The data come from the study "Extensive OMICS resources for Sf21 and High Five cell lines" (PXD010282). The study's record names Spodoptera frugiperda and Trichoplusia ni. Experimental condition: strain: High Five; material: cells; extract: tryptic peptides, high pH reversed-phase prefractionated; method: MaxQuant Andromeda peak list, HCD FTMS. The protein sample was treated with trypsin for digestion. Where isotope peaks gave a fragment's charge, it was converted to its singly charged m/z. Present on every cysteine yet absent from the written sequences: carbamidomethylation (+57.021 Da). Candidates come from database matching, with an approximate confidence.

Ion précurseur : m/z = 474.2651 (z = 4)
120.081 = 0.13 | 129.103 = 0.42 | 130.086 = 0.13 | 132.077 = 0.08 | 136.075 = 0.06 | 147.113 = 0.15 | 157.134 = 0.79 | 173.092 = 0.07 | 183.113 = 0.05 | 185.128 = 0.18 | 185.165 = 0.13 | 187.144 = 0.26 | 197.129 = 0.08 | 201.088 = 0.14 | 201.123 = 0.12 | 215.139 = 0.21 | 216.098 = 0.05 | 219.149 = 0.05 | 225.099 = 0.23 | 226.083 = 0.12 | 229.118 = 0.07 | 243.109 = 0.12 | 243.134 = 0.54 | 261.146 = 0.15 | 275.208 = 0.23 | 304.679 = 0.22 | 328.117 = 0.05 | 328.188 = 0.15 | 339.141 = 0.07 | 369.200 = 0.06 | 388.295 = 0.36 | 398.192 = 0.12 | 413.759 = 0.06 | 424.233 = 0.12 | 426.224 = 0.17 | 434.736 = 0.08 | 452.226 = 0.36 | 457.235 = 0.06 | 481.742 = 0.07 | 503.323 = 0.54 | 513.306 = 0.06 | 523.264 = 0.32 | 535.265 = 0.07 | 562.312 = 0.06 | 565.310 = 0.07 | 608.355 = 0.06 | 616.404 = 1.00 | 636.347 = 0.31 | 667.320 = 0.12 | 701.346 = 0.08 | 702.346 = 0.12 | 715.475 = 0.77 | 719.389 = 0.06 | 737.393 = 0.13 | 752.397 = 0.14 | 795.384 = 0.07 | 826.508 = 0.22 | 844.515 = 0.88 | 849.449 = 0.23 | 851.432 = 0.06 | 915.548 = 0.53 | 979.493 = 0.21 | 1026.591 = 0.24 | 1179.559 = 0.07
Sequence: ALSHNITNQAEVIDLKK (confidence 0.99)
PTMs: none | Formula: C82H140N24O27 | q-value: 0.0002 | Observed mass: 1893.031 Da | Order not shown by the fragments: A1-L2, S3-N5
Fragment assignments: [(616.404, "y5"), (844.515, "y7"), (157.134, "a2"), (715.475, "y6"), (503.323, "y4"), (915.548, "y8"), (129.103, "y1-H2O"), (452.226, "int. LSHN"), (388.295, "y3"), (523.264, "b5"), (636.347, "b6"), (187.144, "int. IT-CO"), (1026.591, "y9-NH3"), (275.208, "y2"), (225.099, "int. SH"), (826.508, "y7-H2O"), (979.493, "b9"), (215.139, "int. IT"), (185.128, "b2"), (426.224, "b8++"), (328.188, "int. VID"), (147.113, "y1"), (201.088, "int. AE"), (130.086, "y1-NH3"), (737.393, "b7"), (243.109, "int. NQ"), (201.123, "int. LS"), (197.129, "int. IT-H2O"), (339.141, "int. SHN"), (173.092, "int. AE-CO"), (229.118, "int. EV"), (1179.559, "b11"), (481.742, "b9-NH3++"), (413.759, "y7-H2O++"), (513.306, "y9-H2O++"), (851.432, "b8"), (719.389, "b7-H2O"), (608.355, "a6"), (369.200, "b7++"), (216.098, "int. TN"), (183.113, "int. LS-H2O")]